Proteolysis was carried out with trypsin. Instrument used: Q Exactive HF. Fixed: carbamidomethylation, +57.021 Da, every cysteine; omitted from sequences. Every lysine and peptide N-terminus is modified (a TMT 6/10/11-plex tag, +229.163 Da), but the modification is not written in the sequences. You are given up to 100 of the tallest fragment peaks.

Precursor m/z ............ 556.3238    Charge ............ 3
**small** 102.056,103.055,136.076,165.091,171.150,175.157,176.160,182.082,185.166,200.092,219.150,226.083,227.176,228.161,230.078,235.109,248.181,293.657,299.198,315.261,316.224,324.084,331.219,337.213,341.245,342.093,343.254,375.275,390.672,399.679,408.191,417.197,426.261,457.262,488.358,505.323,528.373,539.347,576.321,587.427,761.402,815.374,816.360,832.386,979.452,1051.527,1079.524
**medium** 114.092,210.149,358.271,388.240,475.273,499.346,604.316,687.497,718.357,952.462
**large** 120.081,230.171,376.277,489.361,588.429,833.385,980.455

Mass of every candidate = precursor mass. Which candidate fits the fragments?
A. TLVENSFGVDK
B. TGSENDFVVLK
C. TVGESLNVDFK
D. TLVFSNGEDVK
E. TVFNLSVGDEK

The answer is B, TGSENDFVVLK. Matching the b and y ions to the spectrum gives 2 for A, 12 for B, 2 for C, 2 for D and 3 for E.

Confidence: 0.99
What each peak is: 102.056 -> immonium E, 120.081 -> immonium F, 230.078 -> internal ND, 230.171 -> whole tag, 331.219 -> b1, 376.277 -> y1, 388.240 -> b2, 457.262 -> b3-H2O, 475.273 -> b3, 489.361 -> y2, 576.321 -> a4, 588.429 -> y3, 604.316 -> b4, 687.497 -> y4, 718.357 -> b5, 815.374 -> b6-H2O, 816.360 -> b6-NH3, 833.385 -> b6, 952.462 -> a7, 980.455 -> b7, 1051.527 -> a8, 1079.524 -> b8